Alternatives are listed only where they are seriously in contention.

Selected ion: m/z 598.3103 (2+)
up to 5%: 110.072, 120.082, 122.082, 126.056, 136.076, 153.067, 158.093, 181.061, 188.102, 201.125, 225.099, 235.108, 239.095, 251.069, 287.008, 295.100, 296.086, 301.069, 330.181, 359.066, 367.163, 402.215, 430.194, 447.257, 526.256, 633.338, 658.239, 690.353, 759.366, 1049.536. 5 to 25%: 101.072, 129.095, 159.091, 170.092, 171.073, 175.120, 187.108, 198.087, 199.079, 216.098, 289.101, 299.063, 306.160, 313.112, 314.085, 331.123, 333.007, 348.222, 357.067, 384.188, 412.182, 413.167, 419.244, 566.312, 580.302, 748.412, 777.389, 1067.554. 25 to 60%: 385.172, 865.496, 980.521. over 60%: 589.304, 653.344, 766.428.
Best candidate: QSDVLSFIMR - very strong
PTMs: none | Monoisotopic mass: 1194.6067 Da | Mass error: -0.5 ppm | Explained intensity: 71% | Cleavages seen: 9 of 9 | Measured neutral mass: 1194.606 Da | Order taken from the database: none
Fragment matches: y(1) 175.120 | y(2) 306.160 | y(3) 419.244 | y(4) 566.312 | y(5) 653.344 | y(6) 766.428 | y(7) 865.496 | y(8) 980.521 | y(9) 1067.554 | b(2) 216.098 | b(3) 331.123 | b(4) 430.194 | y(1)-NH3 158.093 | y(3)-NH3 402.215 | y(6)-H2O 748.412 | y(9)-H2O 1049.536 | b(2)-H2O 198.087 | b(3)-H2O 313.112 | b(4)-H2O 412.182 | b(4)-NH3 413.167 | b(5)-NH3 526.256 | b(7)-H2O 759.366 | a(1) 101.072 | a(2) 188.102 | prec-H2O²⁺ 589.304 | int LS 201.125 | int SF 235.108 | int VLSF 447.257 | immonium F 120.082

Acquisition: The material is from Paramecium tetraurelia. Anti-FLAG M2 agarose immunoprecipitation from whole-cell lysates, glycine or 3xFLAG peptide elution; TCEP reduction, MMTS blocking, trypsin digestion; nanoACQUITY RP-18 nano-LC, 160 min ACN gradient, Q Exactive data-dependent MS/MS. Conditions of this sample: material: whole-cell extract; time: beginning of sexual cycle (meiosis); medium: WGP medium, then starved; extract: anti-FLAG immunoprecipitate. The peptides come from proteins digested with trypsin. Instrument | Q Exactive.